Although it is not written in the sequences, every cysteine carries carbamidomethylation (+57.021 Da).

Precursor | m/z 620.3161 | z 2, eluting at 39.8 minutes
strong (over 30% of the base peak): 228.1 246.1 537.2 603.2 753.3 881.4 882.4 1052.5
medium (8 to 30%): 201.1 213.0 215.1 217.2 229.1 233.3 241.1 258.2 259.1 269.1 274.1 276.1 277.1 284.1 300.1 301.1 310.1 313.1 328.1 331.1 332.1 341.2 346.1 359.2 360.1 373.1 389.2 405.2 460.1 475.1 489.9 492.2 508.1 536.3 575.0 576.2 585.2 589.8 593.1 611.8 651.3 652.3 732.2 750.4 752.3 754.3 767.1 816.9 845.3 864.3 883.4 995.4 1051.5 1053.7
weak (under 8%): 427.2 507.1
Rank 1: TSGIETDFLTR (99%)
Intensity explained: 31% | Backbone bonds with an ion: 8 of 10 | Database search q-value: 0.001 | Neutral mass: 1238.618 Da | Order taken from the database: T1-S2, T10-R11
Peaks accounted for:
228.1,b3-H2O
246.1,b3
258.2,y2-H2O
276.1,y2
331.1,a4
341.2,b4-H2O
359.2,b4
389.2,y3
536.3,y4
651.3,y5
752.3,y6
864.3,y7-NH3
881.4,y7
1051.5,y9

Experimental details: organism=Bacillus subtilis subsp. subtilis NCIB 3610 = ATCC 6051 = DSM 10. The sample: strain: NCIB 3610; material: pellicle biofilm cells; time: 32 h. Proteins were subjected to digestion with trypsin. The fragments were produced by HCD. Fragment masses are of low resolution, good to about 0.5 m/z.